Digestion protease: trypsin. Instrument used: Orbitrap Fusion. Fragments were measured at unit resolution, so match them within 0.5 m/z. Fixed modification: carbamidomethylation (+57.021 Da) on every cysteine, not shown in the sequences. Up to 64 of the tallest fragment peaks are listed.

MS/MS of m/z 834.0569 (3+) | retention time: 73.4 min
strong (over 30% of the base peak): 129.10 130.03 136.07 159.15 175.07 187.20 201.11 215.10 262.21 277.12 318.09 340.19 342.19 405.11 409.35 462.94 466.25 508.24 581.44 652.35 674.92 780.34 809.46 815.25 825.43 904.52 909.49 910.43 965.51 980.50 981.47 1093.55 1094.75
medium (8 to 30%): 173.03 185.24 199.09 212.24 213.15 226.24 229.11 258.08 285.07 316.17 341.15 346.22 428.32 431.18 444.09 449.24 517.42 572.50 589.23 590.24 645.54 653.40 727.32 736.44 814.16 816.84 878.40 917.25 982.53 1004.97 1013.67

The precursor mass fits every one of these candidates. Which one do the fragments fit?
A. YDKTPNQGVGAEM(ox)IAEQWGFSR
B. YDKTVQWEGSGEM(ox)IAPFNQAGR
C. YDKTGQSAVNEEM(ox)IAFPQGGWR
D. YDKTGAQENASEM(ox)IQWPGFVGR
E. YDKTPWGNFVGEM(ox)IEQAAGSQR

Answer: A
The matched b and y ions number 11 for A, 6 for B, 7 for C, 3 for D and 3 for E.

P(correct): 99%
Assigned peaks: Y immonium (136.07) | W immonium (159.15) | y1 (175.07) | y2 (262.21) | y3 (409.35) | y4-NH3 (449.24) | y4 (466.25) | b4 (508.24) | y5 (652.35) | y5 M+1 (653.40) | y6 (780.34) | b8 (904.52) | y7 (909.49) | y7 M+1 (910.43) | y8 (980.50) | y8 M+1 (981.47) | y9 (1093.55) | y9 M+1 (1094.75)